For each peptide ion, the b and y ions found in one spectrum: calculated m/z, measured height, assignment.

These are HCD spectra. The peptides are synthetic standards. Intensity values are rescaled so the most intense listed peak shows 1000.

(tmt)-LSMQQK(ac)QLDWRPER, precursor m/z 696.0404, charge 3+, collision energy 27
[175.12:100] y1
[343.25:20] b1
[372.20:1000] y5++
[401.21:70] y3
[429.71:10] y6++
[430.29:20] b2
[494.28:60] b6++
[561.33:20] b3
[689.39:30] b4
[743.39:30] y5
[763.40:10] y11++
[817.44:30] b5
[843.45:60] b11++
[872.43:50] y13++
[956.50:110] b13++
[987.55:10] b6
[1115.61:20] b7
[1343.72:160] b9

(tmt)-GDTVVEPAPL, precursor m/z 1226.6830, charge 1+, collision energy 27
[229.15:50] y2
[300.19:10] y3
[397.24:30] y4
[402.22:70] b2
[503.27:40] b3
[526.29:10] y5
[602.33:210] b4
[701.40:350] b5
[830.45:1000] b6
[927.50:70] b7
[998.54:380] b8

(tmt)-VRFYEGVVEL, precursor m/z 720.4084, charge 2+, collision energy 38
[132.10:130] y1
[261.14:60] y2
[329.24:40] b1
[360.21:20] y3
[462.76:230] b5++
[485.34:50] b2
[491.27:700] b6++
[540.81:1000] b7++
[590.34:660] b8++
[654.86:620] b9++
[795.47:10] b4
[924.51:90] b5
[981.54:340] b6
[1080.60:470] b7
[1179.67:130] b8
[1308.71:40] b9

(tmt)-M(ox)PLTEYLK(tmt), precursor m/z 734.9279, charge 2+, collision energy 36
[376.28:520] y1
[377.21:520] b1
[474.26:10] b2
[489.36:270] y2
[546.83:50] y7++
[587.34:30] b3
[652.42:340] y3
[688.39:20] b4
[781.47:240] y4
[817.43:50] b5
[882.51:310] y5
[980.50:30] b6
[995.60:80] y6
[1092.65:1000] y7

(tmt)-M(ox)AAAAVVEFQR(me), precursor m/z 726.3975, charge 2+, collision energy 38
[189.13:1000] y1
[317.19:70] y2
[377.21:250] b1
[448.24:140] b2
[464.26:530] y3
[467.26:30] y8++
[519.28:110] b3
[590.32:140] b4
[593.30:100] y4
[661.35:260] b5
[692.37:120] y5
[760.42:260] b6
[791.44:120] y6
[859.49:60] b7
[862.48:190] y7
[933.52:270] y8
[988.53:80] b8
[1004.55:350] y9
[1075.59:470] y10
[1135.60:40] b9

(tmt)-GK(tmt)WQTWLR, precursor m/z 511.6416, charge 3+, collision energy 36
[175.12:930] y1
[287.19:30] b1
[288.20:50] y2
[322.73:90] b2++
[415.77:140] b3++
[474.28:80] y3
[479.80:420] b4++
[530.32:1000] b5++
[575.33:130] y4
[623.36:580] b6++
[623.87:450] y7++
[679.90:410] b7++
[703.39:140] y5
[889.47:100] y6
[958.59:20] b4
[1059.64:40] b5